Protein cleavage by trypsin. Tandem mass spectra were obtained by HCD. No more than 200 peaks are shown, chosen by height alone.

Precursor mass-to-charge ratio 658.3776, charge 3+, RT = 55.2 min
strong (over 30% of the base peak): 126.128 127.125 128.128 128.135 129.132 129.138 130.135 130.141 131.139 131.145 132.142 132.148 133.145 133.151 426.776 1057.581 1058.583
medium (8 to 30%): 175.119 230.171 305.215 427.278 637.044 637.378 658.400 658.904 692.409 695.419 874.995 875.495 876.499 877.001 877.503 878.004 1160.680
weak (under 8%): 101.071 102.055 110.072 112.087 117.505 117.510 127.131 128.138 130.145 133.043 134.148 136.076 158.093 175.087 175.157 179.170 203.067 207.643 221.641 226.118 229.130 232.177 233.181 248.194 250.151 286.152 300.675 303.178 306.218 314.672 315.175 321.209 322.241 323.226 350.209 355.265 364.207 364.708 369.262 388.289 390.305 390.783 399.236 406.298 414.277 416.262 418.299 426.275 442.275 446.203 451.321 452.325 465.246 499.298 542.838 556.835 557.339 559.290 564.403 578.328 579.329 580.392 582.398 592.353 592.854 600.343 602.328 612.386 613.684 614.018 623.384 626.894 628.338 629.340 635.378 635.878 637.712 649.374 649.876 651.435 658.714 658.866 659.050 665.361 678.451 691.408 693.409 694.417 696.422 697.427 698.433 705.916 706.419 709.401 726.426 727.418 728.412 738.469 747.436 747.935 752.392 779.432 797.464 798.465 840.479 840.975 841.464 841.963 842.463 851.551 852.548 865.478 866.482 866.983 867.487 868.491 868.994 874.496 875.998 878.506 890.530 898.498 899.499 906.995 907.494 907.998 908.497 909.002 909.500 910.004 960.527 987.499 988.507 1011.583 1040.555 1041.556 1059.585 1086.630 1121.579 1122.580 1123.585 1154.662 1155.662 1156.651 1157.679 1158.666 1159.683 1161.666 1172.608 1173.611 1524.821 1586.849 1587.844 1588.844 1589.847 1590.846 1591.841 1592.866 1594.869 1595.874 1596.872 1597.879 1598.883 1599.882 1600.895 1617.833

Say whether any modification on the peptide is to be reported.
Yes, record a TMTpro tag on the N-terminus, a TMTpro tag on K1 and oxidation on M8.

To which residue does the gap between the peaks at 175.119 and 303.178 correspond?
The two peaks differ by 128.059; this matches glutamine (Q), residue mass 128.059.

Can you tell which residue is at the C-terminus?
Arginine, symbol R.

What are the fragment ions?
175.119 = y1; 303.178 = y2; 416.262 = y3; 1121.579 = y9; 369.262 = b1^2+; 852.548 = b2; 426.776 = b2^2+; 556.835 = b4^2+; 592.353 = b5^2+; 649.374 = b6^2+; 705.916 = b7^2+; 779.432 = b8^2+; 158.093 = y1-NH3; 286.152 = y2-NH3; 399.236 = y3-NH3; 499.298 = y4-CH4SO; 612.386 = y5-CH4SO; 726.426 = y6-CH4SO; 797.464 = y7-CH4SO; 960.527 = y8-CH4SO; 1057.581 = y9-CH4SO; 1172.608 = y10-CH4SO; 637.044 = precursor-CH4SO^3+; 101.071 = immonium Q; 112.087 = immonium R-NH3; 136.076 = immonium Y; 305.215 = intact tag; 126.128 = reporter ion; 127.125 = reporter ion; 127.131 = reporter ion; 128.128 = reporter ion; 128.135 = reporter ion; 128.138 = reporter ion; 129.132 = reporter ion; 129.138 = reporter ion; 130.135 = reporter ion; 130.141 = reporter ion; 130.145 = reporter ion; 131.139 = reporter ion; 131.145 = reporter ion; 132.142 = reporter ion; 132.148 = reporter ion; 133.145 = reporter ion; 133.151 = reporter ion; 134.148 = reporter ion; 306.218 = intact tag isotope; 427.278 = b2^2+ isotope; 557.339 = b4^2+ isotope; 592.854 = b5^2+ isotope; 637.378 = precursor-CH4SO^3+ isotope; 637.712 = precursor-CH4SO^3+ 2nd isotope; 649.876 = b6^2+ isotope; 706.419 = b7^2+ isotope; 798.465 = y7-CH4SO isotope; 1058.583 = y9-CH4SO isotope; 1059.585 = y9-CH4SO 2nd isotope; 1122.580 = y9 isotope; 1123.585 = y9 2nd isotope; 1173.611 = y10-CH4SO isotope

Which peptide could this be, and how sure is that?
(+304.21)-K(+304.21)DPYANLM(+15.99)LQR [99%]

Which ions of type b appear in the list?
b1, b2, b4, b5, b6, b7 and b8.